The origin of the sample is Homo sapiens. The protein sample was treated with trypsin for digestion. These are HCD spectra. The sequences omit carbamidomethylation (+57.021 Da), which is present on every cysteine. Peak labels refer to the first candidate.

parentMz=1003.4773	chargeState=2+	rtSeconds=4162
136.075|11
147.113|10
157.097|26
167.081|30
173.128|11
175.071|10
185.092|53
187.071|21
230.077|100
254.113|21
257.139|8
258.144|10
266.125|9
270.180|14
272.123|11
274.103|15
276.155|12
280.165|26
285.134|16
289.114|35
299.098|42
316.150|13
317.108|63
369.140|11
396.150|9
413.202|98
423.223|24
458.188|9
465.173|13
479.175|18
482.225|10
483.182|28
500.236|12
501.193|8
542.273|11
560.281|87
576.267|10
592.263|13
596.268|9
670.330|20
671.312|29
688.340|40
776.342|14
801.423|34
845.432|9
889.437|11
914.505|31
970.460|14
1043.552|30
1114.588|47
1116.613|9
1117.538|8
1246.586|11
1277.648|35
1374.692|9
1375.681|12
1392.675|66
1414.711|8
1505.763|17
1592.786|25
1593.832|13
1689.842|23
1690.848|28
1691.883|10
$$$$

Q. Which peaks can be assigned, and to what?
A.
147.113	y1 +K
276.155	y2 +E
423.223	y3 +F
560.281	y4 +H
688.340	y5 +Q
801.423	y6 +L
914.505	y7 +L
1043.552	y8 +E
1114.588	y9 +A
1277.648	y10 +Y
1392.675	y11 +D
1505.763	y12 +I
1592.786	y13 +S
1689.842	y14 +P
845.432	y14^2+
230.077	b2 +(+43.01)-AD
317.108	b3 +S
501.193	b5 +PS
258.144	y2-H2O
542.273	y4-H2O
670.330	y5-H2O
671.312	y5-NH3
299.098	b3-H2O
396.150	b4-H2O
483.182	b5-H2O
596.268	b6-H2O
289.114	a3
157.097	int(SP-CO)
167.081	int(SP-H2O)
185.092	int(SP)
254.113	int(SPS-H2O)
257.139	int(HF-CO)
266.125	int(QH)
272.123	int(SPS)
285.134	int(HF)
316.150	int(SID)
413.202	int(PSID)
479.175	int(DYAE)
576.267	int(PSIDY)
136.075	immonium Y
1690.848	y14 iso1

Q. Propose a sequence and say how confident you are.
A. (+43.01)-ADSPSIDYAELLQHFEK (almost certain)

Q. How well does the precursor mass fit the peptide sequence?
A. A theoretical m/z of 1003.4787 puts the error at -1.4 ppm.